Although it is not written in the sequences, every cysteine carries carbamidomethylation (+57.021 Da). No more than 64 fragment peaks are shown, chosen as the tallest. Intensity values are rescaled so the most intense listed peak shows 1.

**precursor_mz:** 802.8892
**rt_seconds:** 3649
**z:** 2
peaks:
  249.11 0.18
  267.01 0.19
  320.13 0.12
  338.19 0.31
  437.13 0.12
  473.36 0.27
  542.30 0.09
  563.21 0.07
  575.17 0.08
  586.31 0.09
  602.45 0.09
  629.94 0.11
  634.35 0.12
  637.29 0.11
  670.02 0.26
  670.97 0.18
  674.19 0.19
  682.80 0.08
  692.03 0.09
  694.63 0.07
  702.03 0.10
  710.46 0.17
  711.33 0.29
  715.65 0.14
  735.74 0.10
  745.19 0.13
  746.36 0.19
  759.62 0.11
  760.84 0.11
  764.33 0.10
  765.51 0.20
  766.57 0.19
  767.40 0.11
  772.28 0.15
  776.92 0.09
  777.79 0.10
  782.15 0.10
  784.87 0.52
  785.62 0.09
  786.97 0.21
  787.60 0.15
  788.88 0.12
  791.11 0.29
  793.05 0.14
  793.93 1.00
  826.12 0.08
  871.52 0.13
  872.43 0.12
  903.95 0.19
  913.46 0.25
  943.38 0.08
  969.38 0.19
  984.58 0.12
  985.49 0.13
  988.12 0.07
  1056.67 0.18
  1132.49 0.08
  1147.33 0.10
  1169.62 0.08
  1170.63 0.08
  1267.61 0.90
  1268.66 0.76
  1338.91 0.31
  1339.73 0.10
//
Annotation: {"542.30": "y4+", "913.46": "y7+ +LEE", "984.58": "y8+ +A", "1170.63": "y9+ +W", "1267.61": "y10+ +P", "634.35": "y10++", "1338.91": "y11+ +A", "670.02": "y11++", "267.01": "b2+ +EH", "338.19": "b3+ +A", "249.11": "b2-H2O+", "320.13": "b3-H2O+", "674.19": "b6-H2O+", "793.93": "p-H2O++", "1268.66": "y10+ iso1", "1339.73": "y11+ iso1"}
Matches:
1. EHAPWALEEYGFR (0.99)
Formula: C75H101N19O21
Theoretical neutral mass: 1603.7419 Da
Precursor error: +13.6 ppm
Backbone bonds with an ion: 6 of 12
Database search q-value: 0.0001
Observed mass: 1603.764 Da
Stretches of unproven order: E1-H2, L7-E9, Y10-R13

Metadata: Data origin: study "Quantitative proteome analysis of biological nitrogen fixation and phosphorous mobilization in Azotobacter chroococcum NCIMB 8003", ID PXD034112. The sample: organism: Azotobacter chroococcum; strain: NCIMB 8003; material: cells. Digestion protease: trypsin. How were the spectra acquired? On Orbitrap Fusion, using CID. Fragment m/z values are accurate only to about 0.5.